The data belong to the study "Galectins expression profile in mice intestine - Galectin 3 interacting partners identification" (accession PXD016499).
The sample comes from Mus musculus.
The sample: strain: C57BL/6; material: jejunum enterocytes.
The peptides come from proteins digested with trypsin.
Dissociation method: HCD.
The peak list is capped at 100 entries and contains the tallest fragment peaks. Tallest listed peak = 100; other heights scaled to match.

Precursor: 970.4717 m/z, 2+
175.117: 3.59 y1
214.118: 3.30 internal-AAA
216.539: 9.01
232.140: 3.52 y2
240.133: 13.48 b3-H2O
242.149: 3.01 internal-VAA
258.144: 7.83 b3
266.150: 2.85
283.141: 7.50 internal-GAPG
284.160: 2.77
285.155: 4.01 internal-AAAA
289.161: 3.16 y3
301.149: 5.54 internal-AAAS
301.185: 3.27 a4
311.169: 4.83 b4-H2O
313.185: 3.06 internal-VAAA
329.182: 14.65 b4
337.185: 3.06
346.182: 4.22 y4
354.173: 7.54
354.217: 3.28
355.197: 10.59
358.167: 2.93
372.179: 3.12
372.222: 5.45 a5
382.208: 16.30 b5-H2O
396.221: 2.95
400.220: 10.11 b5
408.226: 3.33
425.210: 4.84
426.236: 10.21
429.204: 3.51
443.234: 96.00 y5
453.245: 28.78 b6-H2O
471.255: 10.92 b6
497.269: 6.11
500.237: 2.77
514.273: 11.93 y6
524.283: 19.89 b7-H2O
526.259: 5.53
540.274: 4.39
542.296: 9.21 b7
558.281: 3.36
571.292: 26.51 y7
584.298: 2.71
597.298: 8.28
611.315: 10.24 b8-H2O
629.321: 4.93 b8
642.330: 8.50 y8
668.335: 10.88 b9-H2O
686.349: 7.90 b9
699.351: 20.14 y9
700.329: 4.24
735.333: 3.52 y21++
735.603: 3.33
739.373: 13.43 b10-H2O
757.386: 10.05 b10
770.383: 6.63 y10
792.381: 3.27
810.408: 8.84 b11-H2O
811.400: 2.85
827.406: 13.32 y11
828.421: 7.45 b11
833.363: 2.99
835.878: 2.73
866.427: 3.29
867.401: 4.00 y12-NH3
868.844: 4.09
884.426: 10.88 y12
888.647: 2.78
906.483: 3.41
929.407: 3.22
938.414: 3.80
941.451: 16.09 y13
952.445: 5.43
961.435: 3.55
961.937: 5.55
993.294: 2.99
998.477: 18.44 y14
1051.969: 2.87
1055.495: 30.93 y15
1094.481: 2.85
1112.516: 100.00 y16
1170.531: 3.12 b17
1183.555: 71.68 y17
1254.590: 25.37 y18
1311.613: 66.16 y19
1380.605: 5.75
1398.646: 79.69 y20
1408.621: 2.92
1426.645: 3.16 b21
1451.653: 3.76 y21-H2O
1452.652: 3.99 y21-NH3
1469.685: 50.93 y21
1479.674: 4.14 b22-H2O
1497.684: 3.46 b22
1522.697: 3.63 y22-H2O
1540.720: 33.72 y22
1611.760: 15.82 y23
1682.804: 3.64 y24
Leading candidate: GTVAAAASGAAGGGGGGAGAGAPGGGR (confidence 99%)
Mods: none | Elemental formula: C76H126N30O30 | Precursor mass error: +1.7 ppm | Bonds covered: 24 of 26 | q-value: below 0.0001 | Protein's organism: Mus musculus | Observed mass: 1938.929 Da | Order taken from the database: G1-V3